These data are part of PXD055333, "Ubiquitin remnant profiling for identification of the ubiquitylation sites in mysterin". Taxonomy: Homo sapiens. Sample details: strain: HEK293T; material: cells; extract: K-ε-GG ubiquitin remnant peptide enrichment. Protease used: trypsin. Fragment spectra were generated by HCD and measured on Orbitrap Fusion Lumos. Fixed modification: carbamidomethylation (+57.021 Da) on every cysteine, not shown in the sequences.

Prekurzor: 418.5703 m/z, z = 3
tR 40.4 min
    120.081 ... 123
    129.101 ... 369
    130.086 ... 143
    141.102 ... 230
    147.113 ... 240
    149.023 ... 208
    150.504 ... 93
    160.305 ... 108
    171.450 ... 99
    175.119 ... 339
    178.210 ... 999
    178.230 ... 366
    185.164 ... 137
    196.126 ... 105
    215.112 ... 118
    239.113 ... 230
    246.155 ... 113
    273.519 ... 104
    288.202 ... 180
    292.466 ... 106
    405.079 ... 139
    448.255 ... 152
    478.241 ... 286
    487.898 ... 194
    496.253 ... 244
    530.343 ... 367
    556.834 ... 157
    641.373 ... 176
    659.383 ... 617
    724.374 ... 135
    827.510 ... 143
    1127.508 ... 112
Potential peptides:
* HTLGSVEK(gg)LR - 0.99
Elemental formula: C53H92N18O17
Theoretical neutral mass: 1252.6888 Da
Explained intensity: 36%
Protein's organism: Homo sapiens
Measured neutral mass: 1252.689 Da
Residues whose order the peaks leave open: H1-T2, L3-S5
Peak labels:
175.119	y1
239.113	b2
288.202	y2
478.241	b5-H2O
496.253	b5
530.343	y3
641.373	y4-H2O
659.383	y4
724.374	b7